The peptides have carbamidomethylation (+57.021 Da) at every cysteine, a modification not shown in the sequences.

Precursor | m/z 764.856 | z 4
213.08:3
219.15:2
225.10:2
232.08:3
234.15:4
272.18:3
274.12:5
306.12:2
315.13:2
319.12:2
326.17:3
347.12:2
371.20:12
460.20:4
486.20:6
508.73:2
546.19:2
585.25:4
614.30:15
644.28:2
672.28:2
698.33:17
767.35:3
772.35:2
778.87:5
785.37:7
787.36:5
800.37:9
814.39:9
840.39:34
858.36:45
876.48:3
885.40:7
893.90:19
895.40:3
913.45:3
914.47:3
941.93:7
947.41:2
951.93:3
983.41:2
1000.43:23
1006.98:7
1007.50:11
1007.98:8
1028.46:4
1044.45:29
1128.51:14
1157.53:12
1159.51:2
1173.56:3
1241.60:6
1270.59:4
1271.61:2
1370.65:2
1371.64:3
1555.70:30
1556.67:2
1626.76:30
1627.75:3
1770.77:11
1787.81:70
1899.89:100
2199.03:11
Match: DEKPDICWLLCAGQELKCPEGWHSK
ID confidence: confident
PTMs: only the fixed ones | Monoisotopic mass: 3055.3990 Da | Intensity explained: 72% | Bonds covered: 16 of 24 | Observed mass: 3055.395 Da | Termini: one end was not made by the enzyme | Order not fixed by the main ion series: D1-D5, G13-Q14, P19-E20, G21-W22, S24-K25
What each peak is: 225.10 -> internal HS, 232.08 -> internal CA, 234.15 -> y2, 274.12 -> internal IC, 315.13 -> internal GQE, 319.12 -> internal CW-CO, 326.17 -> internal PDI, 347.12 -> internal CW, 371.20 -> y3, 460.20 -> internal ICW, 486.20 -> internal PDIC, 585.25 -> b5, 614.30 -> y5, 672.28 -> internal PDICW, 698.33 -> b6, 785.37 -> internal PDICWL, 840.39 -> y7, 858.36 -> b7, 885.40 -> y15-NH3^2+, 893.90 -> y15^2+, 941.93 -> y16-NH3^2+, 983.41 -> y8-NH3, 1000.43 -> y8, 1006.98 -> y17^2+, 1044.45 -> b8, 1128.51 -> y9, 1157.53 -> b9, 1241.60 -> y10, 1270.59 -> b10, 1370.65 -> y11, 1555.70 -> y13, 1626.76 -> y14, 1899.89 -> y16, 2199.03 -> y18

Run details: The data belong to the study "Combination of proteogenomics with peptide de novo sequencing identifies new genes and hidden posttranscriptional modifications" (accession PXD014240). The sample comes from Sordaria macrospora. Sample conditions: strain: R19027 (wild type); genotype: wild type; genome: PRJNA391581; material: mycelium; time: 7 days; medium: BMM liquid medium; method: trypsin digestion, pH 8. Cleaved with trypsin.